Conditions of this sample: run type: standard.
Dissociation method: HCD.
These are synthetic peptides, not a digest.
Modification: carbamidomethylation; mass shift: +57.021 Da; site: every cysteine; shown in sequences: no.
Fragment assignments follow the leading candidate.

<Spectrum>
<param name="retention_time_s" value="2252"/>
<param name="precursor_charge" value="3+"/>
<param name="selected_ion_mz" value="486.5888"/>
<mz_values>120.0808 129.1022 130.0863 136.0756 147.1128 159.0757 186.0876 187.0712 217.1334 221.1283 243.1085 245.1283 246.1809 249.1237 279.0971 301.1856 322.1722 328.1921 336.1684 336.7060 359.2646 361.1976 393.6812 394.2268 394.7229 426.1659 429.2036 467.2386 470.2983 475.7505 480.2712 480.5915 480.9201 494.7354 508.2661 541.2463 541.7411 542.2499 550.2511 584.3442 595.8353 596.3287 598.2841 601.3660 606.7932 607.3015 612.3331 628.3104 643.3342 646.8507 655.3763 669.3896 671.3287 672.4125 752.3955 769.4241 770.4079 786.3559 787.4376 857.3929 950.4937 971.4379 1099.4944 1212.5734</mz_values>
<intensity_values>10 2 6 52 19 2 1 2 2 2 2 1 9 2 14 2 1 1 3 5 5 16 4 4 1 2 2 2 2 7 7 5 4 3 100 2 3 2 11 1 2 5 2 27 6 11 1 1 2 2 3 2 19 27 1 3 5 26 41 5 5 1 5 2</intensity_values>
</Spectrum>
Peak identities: 147.1128: y1 +K, 246.1809: y2 +V, 359.2646: y3 +L, 601.3660: y5 +NQ, 301.1856: y5^2, 336.7060: y6^2 +A, 787.4376: y7 +D, 950.4937: y8 +Y, 475.7505: y8^2, 361.1976: b3 +RGF, 508.2661: b4 +F, 671.3287: b5 +Y, 336.1684: b5^2, 786.3559: b6 +D, 393.6812: b6^2, 857.3929: b7 +A, 429.2036: b7^2, 971.4379: b8 +N, 1099.4944: b9 +Q, 550.2511: b9^2, 1212.5734: b10 +L, 606.7932: b10^2, 129.1022: y1-18, 130.0863: y1-17, 470.2983: y4-17, 584.3442: y5-17, 655.3763: y6-17, 328.1921: y6-17^2, 769.4241: y7-18, 770.4079: y7-17, 467.2386: y8-17^2, 541.2463: b9-18^2, 541.7411: b9-17^2, 598.2841: b10-17^2, 480.2712: a4, 643.3342: a5, 159.0757: internal DA-28, 186.0876: internal AN, 187.0712: internal DA, 243.1085: internal NQ, 279.0971: internal YD, 426.1659: internal FYD, 120.0808: imm F, 136.0756: imm Y
Best hit: RGFFYDANQLVK, 0.99
Modifications: none | Elemental formula: C68H100N18O18 | Calculated monoisotopic mass: 1456.7463 Da | Bond coverage: 9 of 11 | Measured neutral mass: 1456.745 Da | Residues the ladder does not order: R1-F3